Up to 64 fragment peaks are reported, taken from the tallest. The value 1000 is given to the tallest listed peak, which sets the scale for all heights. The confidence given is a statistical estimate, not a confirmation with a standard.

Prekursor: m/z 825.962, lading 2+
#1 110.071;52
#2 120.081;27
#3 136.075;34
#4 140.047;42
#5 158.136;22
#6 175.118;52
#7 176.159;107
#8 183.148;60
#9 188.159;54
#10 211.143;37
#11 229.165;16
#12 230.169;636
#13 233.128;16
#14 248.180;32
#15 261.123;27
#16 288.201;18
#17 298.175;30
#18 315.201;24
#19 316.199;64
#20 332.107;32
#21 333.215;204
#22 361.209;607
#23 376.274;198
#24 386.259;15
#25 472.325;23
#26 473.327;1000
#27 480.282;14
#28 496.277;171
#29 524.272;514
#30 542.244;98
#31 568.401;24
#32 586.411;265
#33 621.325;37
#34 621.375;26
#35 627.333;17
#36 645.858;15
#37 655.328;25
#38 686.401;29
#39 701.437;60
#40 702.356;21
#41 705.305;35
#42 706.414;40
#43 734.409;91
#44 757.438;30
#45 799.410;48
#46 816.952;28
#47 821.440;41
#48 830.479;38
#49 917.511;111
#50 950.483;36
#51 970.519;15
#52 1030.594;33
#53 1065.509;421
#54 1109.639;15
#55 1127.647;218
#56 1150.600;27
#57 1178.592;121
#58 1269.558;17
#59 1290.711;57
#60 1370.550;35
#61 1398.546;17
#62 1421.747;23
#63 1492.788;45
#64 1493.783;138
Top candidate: (tmt)-MYPISEDIPK(tmt)
Confidence: high, 99%
Modifications: a TMT 6/10/11-plex tag on the N-terminus and a TMT 6/10/11-plex tag on K10; Backbone bonds with an ion: 9 of 9; Protein match: Translation initiation factor eIF2B subunit gamma (NEMVEDRAFT_v1g106663, A7S6S6); Residues whose order the peaks leave open: none
Labelled peaks:
#1 110.071;52 unknown
#2 120.081;27 unknown
#3 136.075;34 imm. Y
#4 140.047;42 unknown
#5 158.136;22 unknown
#6 175.118;52 unknown
#7 176.159;107 unknown
#8 183.148;60 int. PI-CO
#9 188.159;54 unknown
#10 211.143;37 int. PI
#11 229.165;16 unknown
#12 230.169;636 tag ion
#13 233.128;16 int. YP-CO
#14 248.180;32 unknown
#15 261.123;27 int. YP
#16 288.201;18 unknown
#17 298.175;30 int. PIS
#18 315.201;24 unknown
#19 316.199;64 unknown
#20 332.107;32 int. SED
#21 333.215;204 a1
#22 361.209;607 b1
#23 376.274;198 y1
#24 386.259;15 unknown
#25 472.325;23 unknown
#26 473.327;1000 y2
#27 480.282;14 unknown
#28 496.277;171 a2
#29 524.272;514 b2
#30 542.244;98 int. PISED
#31 568.401;24 y3-H2O
#32 586.411;265 y3
#33 621.325;37 b3
#34 621.375;26 unknown
#35 627.333;17 unknown
#36 645.858;15 y9²⁺
#37 655.328;25 int. PISEDI
#38 686.401;29 unknown
#39 701.437;60 y4
#40 702.356;21 unknown
#41 705.305;35 unknown
#42 706.414;40 a4
#43 734.409;91 b4
#44 757.438;30 unknown
#45 799.410;48 unknown
#46 816.952;28 precursor-H2O²⁺
#47 821.440;41 b5
#48 830.479;38 y5
#49 917.511;111 y6
#50 950.483;36 b6
#51 970.519;15 unknown
#52 1030.594;33 y7
#53 1065.509;421 b7
#54 1109.639;15 y8-H2O
#55 1127.647;218 y8
#56 1150.600;27 a8
#57 1178.592;121 b8
#58 1269.558;17 unknown
#59 1290.711;57 y9
#60 1370.550;35 unknown
#61 1398.546;17 unknown
#62 1421.747;23 unknown
#63 1492.788;45 unknown
#64 1493.783;138 unknown

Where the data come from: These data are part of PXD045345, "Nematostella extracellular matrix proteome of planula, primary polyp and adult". Sampled organism(s): Nematostella vectensis. Recorded for this sample: material: decellularized mesoglea (extracellular matrix). Protein digestion was performed with trypsin. The instrument in this experiment was Q Exactive.